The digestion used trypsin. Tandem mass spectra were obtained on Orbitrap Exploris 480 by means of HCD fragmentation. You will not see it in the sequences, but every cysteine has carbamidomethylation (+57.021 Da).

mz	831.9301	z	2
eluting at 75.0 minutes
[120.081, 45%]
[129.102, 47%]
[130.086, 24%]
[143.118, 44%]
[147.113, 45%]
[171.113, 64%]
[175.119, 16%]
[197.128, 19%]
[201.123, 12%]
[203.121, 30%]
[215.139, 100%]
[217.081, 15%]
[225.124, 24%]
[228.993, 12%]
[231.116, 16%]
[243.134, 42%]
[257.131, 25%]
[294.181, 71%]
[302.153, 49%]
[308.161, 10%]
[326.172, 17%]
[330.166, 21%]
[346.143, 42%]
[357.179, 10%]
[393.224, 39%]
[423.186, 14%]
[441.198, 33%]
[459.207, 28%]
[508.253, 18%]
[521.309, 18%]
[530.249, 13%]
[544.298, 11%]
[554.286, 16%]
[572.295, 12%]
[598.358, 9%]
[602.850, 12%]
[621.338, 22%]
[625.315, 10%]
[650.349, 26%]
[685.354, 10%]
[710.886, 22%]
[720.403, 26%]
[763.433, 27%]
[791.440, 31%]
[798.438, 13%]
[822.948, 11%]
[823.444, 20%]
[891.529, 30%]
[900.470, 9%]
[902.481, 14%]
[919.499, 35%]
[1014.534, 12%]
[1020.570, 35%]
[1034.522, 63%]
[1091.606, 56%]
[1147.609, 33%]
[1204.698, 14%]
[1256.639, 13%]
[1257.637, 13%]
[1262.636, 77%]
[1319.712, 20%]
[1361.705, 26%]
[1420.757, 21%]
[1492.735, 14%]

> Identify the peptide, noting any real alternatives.
AVMVDIDQAVIDFAR (near certain)

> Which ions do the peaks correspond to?
m/z 175.119: y1
m/z 393.224: y3
m/z 508.253: y4
m/z 621.338: y5
m/z 720.403: y6
m/z 791.440: y7
m/z 919.499: y8
m/z 1034.522: y9
m/z 1147.609: y10
m/z 1262.636: y11
m/z 1361.705: y12
m/z 1492.735: y13
m/z 171.113: b2
m/z 302.153: b3
m/z 902.481: y8-NH3
m/z 143.118: a2
m/z 346.143: int(MVD)
m/z 357.179: int(IDQ)
m/z 120.081: imm(F)

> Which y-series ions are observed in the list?
y1, y3, y4, y5, y6, y7, y8, y9, y10, y11, y12 and y13.

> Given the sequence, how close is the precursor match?
Using the theoretical m/z of 831.9296, one obtains an error of +0.6 ppm.